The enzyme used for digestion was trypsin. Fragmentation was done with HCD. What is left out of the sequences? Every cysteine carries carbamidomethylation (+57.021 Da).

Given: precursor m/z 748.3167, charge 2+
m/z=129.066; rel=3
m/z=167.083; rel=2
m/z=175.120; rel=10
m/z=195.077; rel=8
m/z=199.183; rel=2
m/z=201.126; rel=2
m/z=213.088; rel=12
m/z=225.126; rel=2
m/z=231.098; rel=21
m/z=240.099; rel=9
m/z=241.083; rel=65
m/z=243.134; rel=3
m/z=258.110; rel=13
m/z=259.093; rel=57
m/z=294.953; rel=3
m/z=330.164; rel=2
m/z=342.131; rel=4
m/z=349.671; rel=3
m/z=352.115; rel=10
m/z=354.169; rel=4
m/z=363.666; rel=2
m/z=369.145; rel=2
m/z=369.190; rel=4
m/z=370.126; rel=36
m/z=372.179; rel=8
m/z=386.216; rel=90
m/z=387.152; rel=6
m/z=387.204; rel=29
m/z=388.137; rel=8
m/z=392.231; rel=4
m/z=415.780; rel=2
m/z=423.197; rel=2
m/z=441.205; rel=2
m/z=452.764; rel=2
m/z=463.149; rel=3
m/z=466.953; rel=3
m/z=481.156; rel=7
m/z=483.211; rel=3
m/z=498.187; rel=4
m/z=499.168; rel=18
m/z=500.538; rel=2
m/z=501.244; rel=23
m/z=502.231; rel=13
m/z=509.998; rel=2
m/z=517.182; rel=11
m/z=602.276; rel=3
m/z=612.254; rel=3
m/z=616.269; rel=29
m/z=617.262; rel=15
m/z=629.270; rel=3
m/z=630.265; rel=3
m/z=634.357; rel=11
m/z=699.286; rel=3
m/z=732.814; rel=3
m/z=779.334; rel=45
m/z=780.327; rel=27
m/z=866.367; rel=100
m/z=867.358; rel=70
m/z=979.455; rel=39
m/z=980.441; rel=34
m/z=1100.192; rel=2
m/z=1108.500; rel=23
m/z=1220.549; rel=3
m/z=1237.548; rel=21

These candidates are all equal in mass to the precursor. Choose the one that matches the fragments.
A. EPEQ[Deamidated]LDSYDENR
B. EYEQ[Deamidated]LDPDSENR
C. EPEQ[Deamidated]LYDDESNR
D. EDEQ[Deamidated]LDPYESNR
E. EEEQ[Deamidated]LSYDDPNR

Choose E, EEEQ[Deamidated]LSYDDPNR. Counting the matched b and y ions gives 1 for A, 1 for B, 1 for C, 1 for D and 13 for E.

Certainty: 0.99
Peak identities:
y1+ 175.120
y3+ 386.216
y4+ 501.244
y5+ 616.269
y6+ 779.334
y7+ 866.367
y8+ 979.455
y9+ 1108.500
y10+ 1237.548
b2+ 259.093
b3+ 388.137
b4+ 517.182
b5+ 630.265
y3-NH3+ 369.190
b2-H2O+ 241.083
b3-H2O+ 370.126
b4-H2O+ 499.168
b5-H2O+ 612.254
b6-H2O+ 699.286
a2+ 231.098
int LS 201.126
int DP 213.088
int Q[Deamidated]L 243.134
int EQ[Deamidated]L-H2O 354.169
int EQ[Deamidated]L 372.179
int SYDD 481.156